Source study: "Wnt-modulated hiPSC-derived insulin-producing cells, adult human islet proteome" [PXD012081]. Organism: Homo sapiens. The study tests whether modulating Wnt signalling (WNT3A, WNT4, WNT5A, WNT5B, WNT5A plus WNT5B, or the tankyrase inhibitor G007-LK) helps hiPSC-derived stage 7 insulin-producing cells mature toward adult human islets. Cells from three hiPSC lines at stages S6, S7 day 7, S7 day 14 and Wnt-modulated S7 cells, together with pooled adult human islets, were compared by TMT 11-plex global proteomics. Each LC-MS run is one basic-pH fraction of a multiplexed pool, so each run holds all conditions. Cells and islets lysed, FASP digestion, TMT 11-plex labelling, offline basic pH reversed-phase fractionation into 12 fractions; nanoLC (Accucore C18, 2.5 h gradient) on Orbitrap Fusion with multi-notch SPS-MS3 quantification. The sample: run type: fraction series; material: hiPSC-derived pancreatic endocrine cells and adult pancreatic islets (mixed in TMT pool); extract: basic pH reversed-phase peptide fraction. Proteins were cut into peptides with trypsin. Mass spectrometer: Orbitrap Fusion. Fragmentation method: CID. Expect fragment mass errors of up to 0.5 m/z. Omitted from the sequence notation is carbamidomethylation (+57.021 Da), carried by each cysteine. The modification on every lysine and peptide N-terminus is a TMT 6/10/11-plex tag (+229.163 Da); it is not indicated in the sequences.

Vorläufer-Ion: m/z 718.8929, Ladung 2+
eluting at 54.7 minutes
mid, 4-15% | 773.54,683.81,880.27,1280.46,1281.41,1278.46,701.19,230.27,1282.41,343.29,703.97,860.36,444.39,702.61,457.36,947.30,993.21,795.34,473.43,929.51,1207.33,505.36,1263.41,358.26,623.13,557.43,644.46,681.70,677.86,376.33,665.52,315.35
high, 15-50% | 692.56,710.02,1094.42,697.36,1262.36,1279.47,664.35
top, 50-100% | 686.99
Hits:
1. LTISESSISDR, firm
Modified residues: only the fixed ones
Calculated monoisotopic mass: 1435.7721 Da
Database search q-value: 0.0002
Source protein: RING finger and SPRY domain-containing protein 1 (RSPRY1, Q96DX4)
Position in protein: 261-271
Species: Homo sapiens
Precursor neutral mass: 1435.771 Da
Residues the ladder does not order: I8-D10
Ions assigned: 664.35: y_6, 880.27: y_8, 993.21: y_9, 1094.42: y_10, 343.29: b_1, 444.39: b_2, 557.43: b_3, 644.46: b_4, 773.54: b_5, 860.36: b_6, 947.30: b_7, 1262.36: b_10, 929.51: b_7-H2O, 315.35: a_1, 710.02: prec-H2O++, 665.52: y_6 isotope, 1263.41: b_10 isotope